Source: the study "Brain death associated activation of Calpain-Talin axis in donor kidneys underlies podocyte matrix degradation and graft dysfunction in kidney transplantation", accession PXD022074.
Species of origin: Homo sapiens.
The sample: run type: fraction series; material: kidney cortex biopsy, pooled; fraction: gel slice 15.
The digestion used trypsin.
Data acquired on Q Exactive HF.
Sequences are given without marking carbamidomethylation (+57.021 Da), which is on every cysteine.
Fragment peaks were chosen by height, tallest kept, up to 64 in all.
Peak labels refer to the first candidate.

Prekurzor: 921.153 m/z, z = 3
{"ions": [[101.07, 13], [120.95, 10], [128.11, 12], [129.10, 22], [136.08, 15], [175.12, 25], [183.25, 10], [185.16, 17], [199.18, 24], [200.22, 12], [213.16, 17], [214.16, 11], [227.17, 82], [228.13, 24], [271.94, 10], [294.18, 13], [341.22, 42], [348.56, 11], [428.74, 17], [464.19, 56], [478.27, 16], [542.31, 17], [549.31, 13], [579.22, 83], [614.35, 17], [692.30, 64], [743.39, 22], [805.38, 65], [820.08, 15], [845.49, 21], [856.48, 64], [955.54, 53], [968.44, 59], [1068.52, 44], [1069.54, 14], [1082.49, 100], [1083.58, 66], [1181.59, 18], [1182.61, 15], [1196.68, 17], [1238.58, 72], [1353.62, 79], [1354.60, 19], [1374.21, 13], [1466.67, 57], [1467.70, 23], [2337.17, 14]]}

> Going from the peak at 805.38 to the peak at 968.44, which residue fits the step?
Peak-to-peak difference 163.06; matches tyrosine (Y), residue mass 163.06.

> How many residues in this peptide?
A total of 24 residues.

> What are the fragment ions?
175.12  y1 +R
464.19  y3 +CE
579.22  y4 +D
692.30  y5 +I
805.38  y6 +L
968.44  y7 +Y
1082.49  y8 +N
1238.58  y10 +GV
1353.62  y11 +D
1466.67  y12 +I
614.35  b6
743.39  b7 +E
856.48  b8 +L
428.74  b8(2+)
955.54  b9 +V
478.27  b9(2+)
542.31  b10(2+) +Q
1196.68  b11 +L
185.16  int LV-CO
199.18  int LI-CO
213.16  int LV
227.17  int LI
228.13  int VQ
341.22  int LVQ
101.07  imm. Q
136.08  imm. Y

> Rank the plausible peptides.
LGKSEVELVQLVIDGVNYLIDCER 99%

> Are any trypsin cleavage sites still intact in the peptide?
Uncut after K3; total 1.

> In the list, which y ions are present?
y1, y3, y4, y5, y6, y7, y8, y10, y11 and y12.

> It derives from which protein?
Creatine kinase U-type, mitochondrial (CKMT1A, P12532), residues 375 to 398.

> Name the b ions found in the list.
b6, b7, b8, b9, b10 and b11.